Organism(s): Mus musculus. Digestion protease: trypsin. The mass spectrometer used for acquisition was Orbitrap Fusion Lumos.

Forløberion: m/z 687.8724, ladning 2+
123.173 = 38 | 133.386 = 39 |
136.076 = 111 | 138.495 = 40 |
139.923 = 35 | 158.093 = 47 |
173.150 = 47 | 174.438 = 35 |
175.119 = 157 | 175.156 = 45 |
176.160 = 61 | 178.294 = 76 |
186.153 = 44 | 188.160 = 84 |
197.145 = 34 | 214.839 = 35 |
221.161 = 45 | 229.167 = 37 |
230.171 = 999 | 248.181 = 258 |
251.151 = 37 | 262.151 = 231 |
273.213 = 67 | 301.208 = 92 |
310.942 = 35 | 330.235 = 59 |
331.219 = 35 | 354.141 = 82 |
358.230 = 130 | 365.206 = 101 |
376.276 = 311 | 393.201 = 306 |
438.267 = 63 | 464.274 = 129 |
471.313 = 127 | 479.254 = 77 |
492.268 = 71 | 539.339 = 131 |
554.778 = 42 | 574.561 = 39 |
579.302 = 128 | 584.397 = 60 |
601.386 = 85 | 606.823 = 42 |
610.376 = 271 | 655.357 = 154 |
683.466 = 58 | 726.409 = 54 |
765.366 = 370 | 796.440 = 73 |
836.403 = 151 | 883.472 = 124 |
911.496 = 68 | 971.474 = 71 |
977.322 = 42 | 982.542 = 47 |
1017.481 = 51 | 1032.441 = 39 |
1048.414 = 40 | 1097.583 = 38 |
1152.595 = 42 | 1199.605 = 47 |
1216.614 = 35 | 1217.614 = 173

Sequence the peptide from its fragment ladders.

The precursor at m/z 687.8724 with charge 2+ has a neutral mass of 1373.730 Da.

Beginning at water plus a proton (19.018), read the y ions from the C-terminus:
y1 376.276: +357.258 = K(+229.16)
y2 539.339: +163.063 = Y
y3 610.376: +71.037 = A
y ion 796.440: +186.064 = tentatively W, or A + D, or E + G, order unknown
y ion 883.472: +87.032 = S
y ion 982.542: +99.070 = V
Remainder from the last y ion to MH+: 392.20 = M(+31.99) with the terminal +229.16

b ions read from the N-terminal end; the starting point is a proton (1.007):
b1 393.201: +392.194 = M(+31.99) with the terminal +229.16
b2 492.268: +99.067 = V
b3 579.302: +87.034 = S
b ion 765.366: +186.064 = tentatively W, or A + D, or E + G, order unknown
b ion 836.403: +71.037 = A
Taking water and the last b ion from MH+ leaves 520.32 = tentatively K(+229.16) + Y, order unknown

Reading, N- to C-terminus: [TMT6plex]-M[Dioxidation]VS(186.064 Da)AYK[TMT6plex] (unresolved stretches are given as masses).

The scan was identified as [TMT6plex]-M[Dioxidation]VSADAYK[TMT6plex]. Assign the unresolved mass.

186.064 Da is AD, whose residues add up to 186.064.
Whole peptide: calculated 1373.727 Da, measured 1373.730.

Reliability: 90%
Interpreted peaks:
* 136.076 = imm. Y
* 230.171 = tag ion
* 365.206 = a1
* 376.276 = y1
* 393.201 = b1
* 464.274 = a2
* 492.268 = b2
* 539.339 = y2
* 579.302 = b3
* 610.376 = y3
* 765.366 = b5
* 796.440 = y5
* 836.403 = b6
* 883.472 = y6
* 982.542 = y7